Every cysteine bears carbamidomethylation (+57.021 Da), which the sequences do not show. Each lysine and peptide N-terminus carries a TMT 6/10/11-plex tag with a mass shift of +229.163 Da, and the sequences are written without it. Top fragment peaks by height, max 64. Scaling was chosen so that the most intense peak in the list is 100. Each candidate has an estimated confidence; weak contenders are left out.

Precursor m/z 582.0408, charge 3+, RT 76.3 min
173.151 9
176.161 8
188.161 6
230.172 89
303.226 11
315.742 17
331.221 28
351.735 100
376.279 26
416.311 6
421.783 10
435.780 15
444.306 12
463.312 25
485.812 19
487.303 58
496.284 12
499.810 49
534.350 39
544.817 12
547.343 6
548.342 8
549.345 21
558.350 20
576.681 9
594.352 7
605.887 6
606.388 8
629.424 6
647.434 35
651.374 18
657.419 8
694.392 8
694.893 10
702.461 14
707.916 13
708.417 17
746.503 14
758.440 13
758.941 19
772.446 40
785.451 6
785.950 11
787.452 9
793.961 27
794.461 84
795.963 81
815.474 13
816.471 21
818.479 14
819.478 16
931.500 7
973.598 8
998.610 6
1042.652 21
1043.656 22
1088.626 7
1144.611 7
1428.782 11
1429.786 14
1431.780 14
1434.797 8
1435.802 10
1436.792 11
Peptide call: KDPAQVLASK 0.99
Chemical formula: C70[13C]12H141N16[15N]3O21 | Explained intensity: 39% | Backbone bonds with an ion: 7 of 9 | Order taken from the database: K1-D2, P3-A4
Matched peaks: 376.28: y1, 463.31: y2, 534.35: y3, 647.43: y4, 746.50: y5, 1042.65: y8, 702.46: b2, 351.74: b2^2+, 435.78: b4^2+, 998.61: b5, 499.81: b5^2+, 549.35: b6^2+, 605.89: b7^2+, 629.42: y4-H2O, 230.17: cleaved tag, 606.39: b7^2+ isotope, 1043.66: y8 isotope

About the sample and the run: This one is from Desulfitobacterium hafniense DCB-2. Sample conditions: strain: DCB-2; material: cells; extract: OFF-Gel peptide fraction; fraction: 11. Digest: trypsin. The spectra come from Orbitrap Fusion Lumos, and fragmentation was by HCD.